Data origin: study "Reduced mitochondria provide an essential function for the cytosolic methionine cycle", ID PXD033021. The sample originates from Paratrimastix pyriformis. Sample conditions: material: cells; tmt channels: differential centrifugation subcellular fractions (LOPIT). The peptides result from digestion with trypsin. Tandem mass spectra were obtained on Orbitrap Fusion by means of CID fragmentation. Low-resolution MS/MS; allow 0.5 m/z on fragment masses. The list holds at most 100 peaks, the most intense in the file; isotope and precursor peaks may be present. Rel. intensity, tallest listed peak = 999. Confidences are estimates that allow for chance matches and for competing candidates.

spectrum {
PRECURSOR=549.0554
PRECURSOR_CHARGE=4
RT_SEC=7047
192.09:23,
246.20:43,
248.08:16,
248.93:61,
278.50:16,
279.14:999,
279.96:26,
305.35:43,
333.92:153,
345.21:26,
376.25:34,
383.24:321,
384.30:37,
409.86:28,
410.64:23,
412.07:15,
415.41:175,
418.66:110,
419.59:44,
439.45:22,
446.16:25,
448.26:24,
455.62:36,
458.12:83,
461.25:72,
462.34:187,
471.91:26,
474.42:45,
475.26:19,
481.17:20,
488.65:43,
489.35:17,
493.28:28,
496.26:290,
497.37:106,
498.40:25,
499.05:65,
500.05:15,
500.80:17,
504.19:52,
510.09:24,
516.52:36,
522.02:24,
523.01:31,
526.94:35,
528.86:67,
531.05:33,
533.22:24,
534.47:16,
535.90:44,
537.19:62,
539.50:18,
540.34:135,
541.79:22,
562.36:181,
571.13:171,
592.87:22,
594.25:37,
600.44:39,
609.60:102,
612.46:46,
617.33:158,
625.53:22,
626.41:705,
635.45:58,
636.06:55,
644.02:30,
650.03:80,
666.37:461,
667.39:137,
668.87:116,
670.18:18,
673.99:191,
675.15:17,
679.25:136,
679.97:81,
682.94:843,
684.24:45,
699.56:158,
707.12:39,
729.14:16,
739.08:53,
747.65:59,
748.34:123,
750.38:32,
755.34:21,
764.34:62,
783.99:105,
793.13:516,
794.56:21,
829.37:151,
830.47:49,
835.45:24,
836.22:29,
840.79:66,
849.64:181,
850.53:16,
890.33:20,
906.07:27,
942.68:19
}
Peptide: [+229.1629]-DLIQHSAEQLYGLIHAR
P(correct): 99%
Mods: a TMT 6/10/11-plex tag on the N-terminus
Precursor mass error: +0.9 ppm
Explained intensity: 59%
From protein: Casein kinase II subunit beta (PAPYR_7441, A0ABQ8UD20)
Residues: 86-102
Precursor neutral mass: 2192.192 Da
Order taken from the database: I3-Q4, A7-E8, A16-R17
Labelled peaks: 246.20: y2+ | 383.24: y3+ | 496.26: y4+ | 666.37: y6+ | 333.92: y6++ | 829.37: y7+ | 415.41: y7++ | 679.25: y12++ | 748.34: y13++ | 345.21: b1+ | 458.12: b2+ | 699.56: b4+ | 462.34: b6++ | 562.36: b8++ | 626.41: b9++ | 682.94: b10++ | 793.13: b12++ | 849.64: b13++ | 650.03: b15+++ | 783.99: b12-H2O++ | 617.33: b9-H2O++ or y16+++ | 673.99: b10-H2O++ or b16+++ | 384.30: y3+ 13C | 497.37: y4+ 13C | 667.39: y6+ 13C | 830.47: y7+ 13C